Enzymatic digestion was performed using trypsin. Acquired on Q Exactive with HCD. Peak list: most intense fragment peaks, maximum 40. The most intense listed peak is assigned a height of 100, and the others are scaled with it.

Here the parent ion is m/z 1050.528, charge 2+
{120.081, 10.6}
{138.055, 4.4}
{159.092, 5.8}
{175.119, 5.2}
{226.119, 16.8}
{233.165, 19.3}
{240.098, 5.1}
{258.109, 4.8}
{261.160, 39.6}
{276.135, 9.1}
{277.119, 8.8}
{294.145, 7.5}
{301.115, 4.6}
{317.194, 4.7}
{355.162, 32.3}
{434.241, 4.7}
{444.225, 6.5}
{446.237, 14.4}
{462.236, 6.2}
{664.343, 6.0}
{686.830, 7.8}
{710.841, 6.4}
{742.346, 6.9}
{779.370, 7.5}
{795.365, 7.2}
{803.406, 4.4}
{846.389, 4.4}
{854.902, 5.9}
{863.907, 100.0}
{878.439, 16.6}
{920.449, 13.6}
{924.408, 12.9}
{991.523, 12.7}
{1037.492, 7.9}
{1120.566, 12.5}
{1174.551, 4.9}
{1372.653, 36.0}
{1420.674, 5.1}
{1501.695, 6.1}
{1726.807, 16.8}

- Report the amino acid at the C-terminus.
  Arginine (R)

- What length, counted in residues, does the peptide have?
  18 residues long.

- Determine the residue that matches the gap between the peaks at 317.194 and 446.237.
  The observed gap, 129.043, agrees with the residue mass of glutamate (E), 129.043.

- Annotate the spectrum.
  175.119 -> y1, 317.194 -> y3, 446.237 -> y4, 795.365 -> y7, 924.408 -> y8, 1037.492 -> y9, 1174.551 -> y10, 1372.653 -> y12, 686.830 -> y12 2+, 1501.695 -> y13, 1726.807 -> y15, 863.907 -> y15 2+, 920.449 -> y16 2+, 261.160 -> b2, 742.346 -> y13-H2O 2+, 854.902 -> y15-H2O 2+, 233.165 -> a2, 226.119 -> internal PQ, 240.098 -> internal QE-H2O, 258.109 -> internal QE, 355.162 -> internal PQE, 120.081 -> imm. F

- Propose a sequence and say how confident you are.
  LFIPQEPTHIESFDEAAR
Probability: 99%

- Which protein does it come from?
  IcmV (icmV, Q5ZS32), residues 42 to 59.

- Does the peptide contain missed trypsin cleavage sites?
  None were missed.

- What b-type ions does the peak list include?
  b2.